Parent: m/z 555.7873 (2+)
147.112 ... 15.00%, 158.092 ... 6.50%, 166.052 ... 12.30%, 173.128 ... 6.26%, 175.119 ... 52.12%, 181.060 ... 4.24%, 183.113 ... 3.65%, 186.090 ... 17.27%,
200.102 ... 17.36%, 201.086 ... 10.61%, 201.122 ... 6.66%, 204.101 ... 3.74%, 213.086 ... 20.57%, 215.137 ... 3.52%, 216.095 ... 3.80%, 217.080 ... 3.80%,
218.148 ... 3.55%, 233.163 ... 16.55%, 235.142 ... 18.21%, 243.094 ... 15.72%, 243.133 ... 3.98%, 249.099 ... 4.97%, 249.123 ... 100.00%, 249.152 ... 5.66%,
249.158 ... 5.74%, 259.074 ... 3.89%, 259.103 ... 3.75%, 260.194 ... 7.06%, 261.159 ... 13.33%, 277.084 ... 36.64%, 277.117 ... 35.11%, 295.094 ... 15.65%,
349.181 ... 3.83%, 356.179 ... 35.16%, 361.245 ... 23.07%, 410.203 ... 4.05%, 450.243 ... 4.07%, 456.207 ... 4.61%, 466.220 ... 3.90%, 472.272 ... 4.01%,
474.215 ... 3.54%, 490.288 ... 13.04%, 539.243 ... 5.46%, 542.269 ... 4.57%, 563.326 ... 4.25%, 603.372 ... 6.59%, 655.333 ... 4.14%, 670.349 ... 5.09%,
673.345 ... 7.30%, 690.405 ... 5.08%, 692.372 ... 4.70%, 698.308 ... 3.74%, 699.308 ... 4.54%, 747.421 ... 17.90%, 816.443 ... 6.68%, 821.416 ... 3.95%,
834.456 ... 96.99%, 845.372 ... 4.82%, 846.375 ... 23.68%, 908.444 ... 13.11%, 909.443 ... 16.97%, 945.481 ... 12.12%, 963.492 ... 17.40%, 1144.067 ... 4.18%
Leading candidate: FESGSLETLK [99%]
Mods: none | Elemental formula: C49H79N11O18 | Monoisotopic mass: 1109.5605 Da | Share of listed intensity explained: 46% | Bond coverage: 9 of 9 | Observed mass: 1109.560 Da | Order not fixed by the main ion series: none
Ions assigned: 147.112 -> y1; 260.194 -> y2; 361.245 -> y3; 490.288 -> y4; 603.372 -> y5; 690.405 -> y6; 747.421 -> y7; 834.456 -> y8; 963.492 -> y9; 277.117 -> b2; 472.272 -> y4-H2O; 816.443 -> y8-H2O; 945.481 -> y9-H2O; 259.103 -> b2-H2O; 249.123 -> a2; 173.128 -> int SL-CO; 183.113 -> int SL-H2O; 201.122 -> int SL; 215.137 -> int TL; 217.080 -> int ES; 243.133 -> int LE

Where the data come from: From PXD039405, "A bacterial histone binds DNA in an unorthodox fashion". Conditions of this sample: organism: Bdellovibrio bacteriovorus; material: cells; extract: whole cell extract; method: Q Exactive, HCD, 120 min gradient. Proteins were digested with trypsin. The spectra were recorded with HCD fragmentation.